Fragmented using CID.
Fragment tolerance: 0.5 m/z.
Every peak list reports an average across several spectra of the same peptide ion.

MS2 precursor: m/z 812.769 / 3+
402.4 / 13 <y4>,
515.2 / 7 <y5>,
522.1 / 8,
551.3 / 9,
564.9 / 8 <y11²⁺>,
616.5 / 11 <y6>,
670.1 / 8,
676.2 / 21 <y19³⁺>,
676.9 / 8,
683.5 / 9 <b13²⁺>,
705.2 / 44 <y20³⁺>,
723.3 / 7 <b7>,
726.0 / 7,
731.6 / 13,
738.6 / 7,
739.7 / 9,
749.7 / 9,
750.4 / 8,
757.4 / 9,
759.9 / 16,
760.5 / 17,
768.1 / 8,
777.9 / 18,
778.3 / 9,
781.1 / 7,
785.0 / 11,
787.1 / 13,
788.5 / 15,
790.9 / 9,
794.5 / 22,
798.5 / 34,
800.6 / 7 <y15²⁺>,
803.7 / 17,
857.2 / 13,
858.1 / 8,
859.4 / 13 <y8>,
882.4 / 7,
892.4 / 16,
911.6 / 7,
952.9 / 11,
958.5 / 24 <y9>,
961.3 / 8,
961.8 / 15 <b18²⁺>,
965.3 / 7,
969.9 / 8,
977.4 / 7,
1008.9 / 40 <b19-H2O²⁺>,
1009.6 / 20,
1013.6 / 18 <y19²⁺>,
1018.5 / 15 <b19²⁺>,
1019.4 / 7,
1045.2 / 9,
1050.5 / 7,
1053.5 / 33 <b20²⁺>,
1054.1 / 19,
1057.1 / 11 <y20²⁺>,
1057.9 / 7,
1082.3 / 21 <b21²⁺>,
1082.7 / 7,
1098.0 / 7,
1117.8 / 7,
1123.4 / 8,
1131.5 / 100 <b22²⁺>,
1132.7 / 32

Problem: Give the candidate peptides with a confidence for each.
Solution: Q[Gln->pyro-Glu]IVSPQSNKPVM[Oxidation]GIVQDTLAGVR - confident

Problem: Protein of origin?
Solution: DNA-directed RNA polymerase II subunit rpb1 (rpb1, P36594), residues 516 to 538.

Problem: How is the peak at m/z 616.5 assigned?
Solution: The ion y6 gives the peak at m/z 616.5; it corresponds to the last 6 residues (TLAGVR), charge 1+.